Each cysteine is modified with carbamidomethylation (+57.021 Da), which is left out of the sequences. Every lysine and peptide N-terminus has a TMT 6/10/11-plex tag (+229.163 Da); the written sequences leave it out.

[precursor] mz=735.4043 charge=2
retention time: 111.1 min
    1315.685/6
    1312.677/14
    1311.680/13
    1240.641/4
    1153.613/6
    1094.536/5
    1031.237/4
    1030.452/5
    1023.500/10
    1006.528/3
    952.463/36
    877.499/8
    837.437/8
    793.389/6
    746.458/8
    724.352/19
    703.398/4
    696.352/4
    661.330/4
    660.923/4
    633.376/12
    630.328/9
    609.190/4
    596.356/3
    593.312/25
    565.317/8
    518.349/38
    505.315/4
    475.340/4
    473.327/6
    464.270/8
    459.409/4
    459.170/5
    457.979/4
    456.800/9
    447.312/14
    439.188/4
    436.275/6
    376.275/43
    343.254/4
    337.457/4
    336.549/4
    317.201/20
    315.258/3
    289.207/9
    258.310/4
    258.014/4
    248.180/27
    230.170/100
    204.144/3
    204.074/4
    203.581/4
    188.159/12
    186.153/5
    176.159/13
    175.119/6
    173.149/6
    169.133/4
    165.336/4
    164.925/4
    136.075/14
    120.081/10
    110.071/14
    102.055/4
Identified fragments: 376.275 y1 +K, 447.312 y2 +A, 518.349 y3 +A, 633.376 y4 +D, 746.458 y5 +L, 877.499 y6 +M, 1153.613 y8 +FE, 317.201 b1 +S, 464.270 b2 +F, 593.312 b3 +E, 724.352 b4 +M, 837.437 b5 +L, 952.463 b6 +D, 1023.500 b7 +A, 1094.536 b8 +A, 289.207 a1, 436.275 a2, 565.317 a3, 696.352 a4, 102.055 imm(E), 120.081 imm(F), 230.170 cleaved tag
Sequence: SFEMLDAAK
Estimated confidence: high, 99%
Not ruled out: -
Mass error: -4.1 ppm | Intensity explained: 60% | Protein match: Protein FAM162A (Fam162a, Q9D6U8) | Protein positions: 89-97 | Protein's organism: Mus musculus | Residues the ladder does not order: none

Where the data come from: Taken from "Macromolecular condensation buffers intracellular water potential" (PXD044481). Species sampled: Mus musculus. The peptides result from digestion with trypsin. Peptides were fragmented with HCD and the spectra were recorded on Q Exactive.